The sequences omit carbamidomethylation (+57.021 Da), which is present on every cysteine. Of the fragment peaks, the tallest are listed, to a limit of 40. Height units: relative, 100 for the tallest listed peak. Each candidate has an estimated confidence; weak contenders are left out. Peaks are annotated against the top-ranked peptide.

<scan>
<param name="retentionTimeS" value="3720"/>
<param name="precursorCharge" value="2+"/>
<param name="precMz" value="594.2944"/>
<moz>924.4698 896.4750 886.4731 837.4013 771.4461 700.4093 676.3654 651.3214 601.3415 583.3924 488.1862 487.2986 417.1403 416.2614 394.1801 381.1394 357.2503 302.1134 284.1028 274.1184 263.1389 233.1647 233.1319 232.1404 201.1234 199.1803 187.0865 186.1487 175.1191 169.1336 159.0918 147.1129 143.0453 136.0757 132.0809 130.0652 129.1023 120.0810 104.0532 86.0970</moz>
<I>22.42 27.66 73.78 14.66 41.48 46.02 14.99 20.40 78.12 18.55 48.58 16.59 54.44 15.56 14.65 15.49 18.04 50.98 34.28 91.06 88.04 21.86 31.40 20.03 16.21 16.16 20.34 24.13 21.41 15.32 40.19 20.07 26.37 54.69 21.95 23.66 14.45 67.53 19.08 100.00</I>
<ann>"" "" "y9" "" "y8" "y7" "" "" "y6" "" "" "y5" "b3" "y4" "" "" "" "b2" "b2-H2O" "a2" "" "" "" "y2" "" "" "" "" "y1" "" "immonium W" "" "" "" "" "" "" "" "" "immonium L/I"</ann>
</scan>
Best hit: DWDAVNAAIGR
Probability correct: 99%
Calculated mass: 1186.5731 Da; Precursor mass error: +1.0 ppm; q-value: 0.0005

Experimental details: Cleaved with trypsin. Acquisition details: instrument Q Exactive, fragmentation HCD.